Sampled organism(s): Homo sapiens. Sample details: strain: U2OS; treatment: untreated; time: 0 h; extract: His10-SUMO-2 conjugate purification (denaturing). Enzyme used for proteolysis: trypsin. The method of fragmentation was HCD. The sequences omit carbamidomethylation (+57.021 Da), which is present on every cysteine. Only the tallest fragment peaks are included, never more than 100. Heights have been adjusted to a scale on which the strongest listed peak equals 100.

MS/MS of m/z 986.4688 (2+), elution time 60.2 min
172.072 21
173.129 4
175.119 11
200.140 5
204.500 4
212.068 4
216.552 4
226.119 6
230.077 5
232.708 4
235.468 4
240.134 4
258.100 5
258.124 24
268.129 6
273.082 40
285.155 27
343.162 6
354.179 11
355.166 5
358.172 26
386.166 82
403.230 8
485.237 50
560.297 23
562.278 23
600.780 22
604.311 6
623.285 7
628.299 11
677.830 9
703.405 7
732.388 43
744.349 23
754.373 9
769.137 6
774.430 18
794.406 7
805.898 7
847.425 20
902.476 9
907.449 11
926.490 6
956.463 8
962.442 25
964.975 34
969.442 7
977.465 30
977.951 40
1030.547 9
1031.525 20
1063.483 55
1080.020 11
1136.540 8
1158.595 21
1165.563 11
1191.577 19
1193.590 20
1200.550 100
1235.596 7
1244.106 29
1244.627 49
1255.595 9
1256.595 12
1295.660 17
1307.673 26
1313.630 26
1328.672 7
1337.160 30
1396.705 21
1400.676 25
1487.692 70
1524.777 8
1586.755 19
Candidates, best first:
#1 (+43.01)-DNLVSSIHTDDSLEVER (almost certain)
Precursor error: +2.5 ppm
Intensity explained: 52%
Protein: Zinc finger MYM-type protein 4 (ZMYM4, Q5VZL5)
Location: 99-115
Neutral mass: 1970.923 Da
Assigned peaks: {"175.119": "y1", "273.082": "b2", "358.172": "a3", "386.166": "b3", "403.230": "y3", "485.237": "b4", "600.780": "y10++", "732.388": "y6", "744.349": "y13++", "754.373": "b7-H2O", "847.425": "y7", "907.449": "y16++", "962.442": "y8", "977.465": "prec-H2O++", "977.951": "prec-NH3++", "1063.483": "y9", "1200.550": "y10", "1313.630": "y11", "1400.676": "y12", "1487.692": "y13", "1586.755": "y14"}